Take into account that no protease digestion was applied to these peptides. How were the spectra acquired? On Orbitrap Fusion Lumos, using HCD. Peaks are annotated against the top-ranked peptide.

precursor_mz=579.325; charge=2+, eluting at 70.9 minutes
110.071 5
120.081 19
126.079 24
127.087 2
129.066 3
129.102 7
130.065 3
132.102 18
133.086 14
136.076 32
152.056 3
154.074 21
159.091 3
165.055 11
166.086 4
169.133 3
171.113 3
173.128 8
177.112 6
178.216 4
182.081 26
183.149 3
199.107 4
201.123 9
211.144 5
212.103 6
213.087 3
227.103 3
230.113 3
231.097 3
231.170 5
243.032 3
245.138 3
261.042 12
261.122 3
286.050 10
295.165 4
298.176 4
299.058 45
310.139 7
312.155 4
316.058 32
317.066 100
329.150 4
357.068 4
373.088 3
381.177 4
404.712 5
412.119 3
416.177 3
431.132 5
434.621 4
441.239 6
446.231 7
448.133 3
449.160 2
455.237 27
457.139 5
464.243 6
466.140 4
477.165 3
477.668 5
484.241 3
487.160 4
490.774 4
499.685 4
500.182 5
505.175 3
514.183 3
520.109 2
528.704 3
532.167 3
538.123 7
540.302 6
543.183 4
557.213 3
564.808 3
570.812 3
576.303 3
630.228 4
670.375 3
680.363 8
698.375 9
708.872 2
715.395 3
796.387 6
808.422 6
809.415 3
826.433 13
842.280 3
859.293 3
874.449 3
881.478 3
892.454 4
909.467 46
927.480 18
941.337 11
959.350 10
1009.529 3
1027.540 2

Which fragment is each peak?
132.10	y1
231.17	y2
211.14	b2
540.30	b5
698.38	b7
826.43	b8
927.48	b9
1027.54	y10-17
680.36	b7-18
808.42	b8-18
909.47	b9-18
1009.53	b10-17
183.15	a2
670.38	a7
570.81	parent-17(2+)

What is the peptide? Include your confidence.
{"LPLSEGTQTVL": "99%"}

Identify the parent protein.
Netrin receptor UNC5B (UNC5B, Q8IZJ1), residues 591 to 601.